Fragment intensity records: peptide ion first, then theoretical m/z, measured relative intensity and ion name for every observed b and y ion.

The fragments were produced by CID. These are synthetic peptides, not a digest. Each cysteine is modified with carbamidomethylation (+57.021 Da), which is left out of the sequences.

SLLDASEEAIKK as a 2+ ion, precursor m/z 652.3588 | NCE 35
201.123; 90 b2
275.208; 80 y2
314.207; 50 b3
388.292; 30 y3
402.727; 10 y7²⁺
429.234; 80 b4
438.245; 130 y8²⁺
459.329; 80 y4
495.759; 160 y9²⁺
500.271; 30 b5
552.301; 1000 y10²⁺
587.304; 20 b6
588.372; 140 y5
608.843; 100 y11²⁺
716.346; 50 b7
717.414; 150 y6
804.446; 430 y7
845.389; 30 b8
875.483; 400 y8
916.426; 70 b9
990.510; 570 y9
1029.510; 70 b10
1103.594; 320 y10
1157.605; 10 b11

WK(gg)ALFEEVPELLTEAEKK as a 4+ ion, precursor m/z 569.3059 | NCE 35
215.116; 40 b2²⁺
275.208; 30 y2
307.176; 20 b4²⁺
311.187; 10 y8³⁺
353.193; 20 y6²⁺
380.711; 220 b5²⁺
386.552; 210 y10³⁺
404.250; 10 y3
409.735; 50 y7²⁺
419.575; 40 y11³⁺
429.224; 40 b2
445.232; 310 b6²⁺
462.589; 40 y12³⁺
466.277; 50 y8²⁺
475.287; 20 y4
500.262; 80 b3
505.603; 110 y13³⁺
509.753; 330 b7²⁺
530.798; 60 y9²⁺
554.626; 340 y14³⁺
559.287; 330 b8²⁺
579.324; 1000 y10²⁺
592.321; 20 y15³⁺
604.330; 40 y5
607.814; 20 b9²⁺
613.346; 200 b4
616.000; 60 y16³⁺
628.858; 240 y11²⁺
672.335; 190 b10²⁺
693.380; 710 y12²⁺
696.712; 90 y17³⁺
705.378; 50 y6
710.037; 30 b17³⁺
728.877; 30 b11²⁺
757.901; 780 y13²⁺
760.414; 230 b5
818.462; 40 y7
831.435; 110 y14²⁺
835.943; 10 b13²⁺
889.457; 50 b6
931.546; 30 y8
1018.499; 120 b7
1117.568; 20 b8

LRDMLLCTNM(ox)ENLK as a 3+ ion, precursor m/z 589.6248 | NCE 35
260.197; 211 y2
315.176; 105 b5²⁺
371.718; 316 b6²⁺
374.240; 263 y3
382.684; 105 y6²⁺
433.208; 579 y7²⁺
451.733; 316 b7²⁺
502.257; 368 b8²⁺
503.282; 526 y4
513.223; 1000 y8²⁺
516.260; 211 b4
559.278; 526 b9²⁺
569.765; 421 y9²⁺
629.344; 579 b5
632.796; 316 b10²⁺
650.318; 316 y5
691.827; 105 y11²⁺
697.317; 316 b11²⁺
742.428; 790 b6
749.341; 105 y12²⁺
754.339; 421 b12²⁺
764.361; 421 y6
810.881; 947 b13²⁺
865.408; 842 y7
902.459; 316 b7
1003.506; 105 b8
1025.439; 368 y8

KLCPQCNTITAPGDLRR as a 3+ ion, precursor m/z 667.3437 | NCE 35
222.656; 50 y3²⁺
242.186; 20 b2
357.206; 60 y6²⁺
392.725; 10 y7²⁺
402.217; 50 b3
443.249; 50 y8²⁺
444.304; 70 y3
499.270; 30 b4
501.728; 50 b8²⁺
550.315; 20 y10²⁺
558.270; 20 b9²⁺
559.331; 20 y4
607.336; 30 y11²⁺
608.794; 20 b10²⁺
616.353; 20 y5
627.328; 20 b5
644.313; 50 b11²⁺
687.351; 50 y12²⁺
692.839; 60 b12²⁺
713.405; 70 y6
751.381; 30 y13²⁺
778.863; 10 b14²⁺
784.442; 20 y7
787.359; 10 b6
799.907; 1000 y14²⁺
879.922; 690 y15²⁺
885.490; 40 y8
901.402; 10 b7
913.456; 50 b16²⁺
936.464; 460 y16²⁺
1002.450; 30 b8
1115.534; 20 b9
1287.618; 10 b11
1556.720; 20 b14

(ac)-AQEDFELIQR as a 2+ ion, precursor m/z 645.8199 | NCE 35
242.114; 130 b2
303.178; 670 y2
329.698; 20 y5²⁺
371.156; 130 b3
403.232; 10 y6²⁺
416.262; 810 y3
460.745; 20 y7²⁺
486.183; 450 b4
525.267; 310 y8²⁺
529.346; 950 y4
589.296; 960 y9²⁺
633.251; 460 b5
658.388; 490 y5
762.294; 710 b6
805.457; 650 y6
875.378; 700 b7
920.484; 240 y7
988.462; 1000 b8
1049.526; 240 y8
1116.521; 140 b9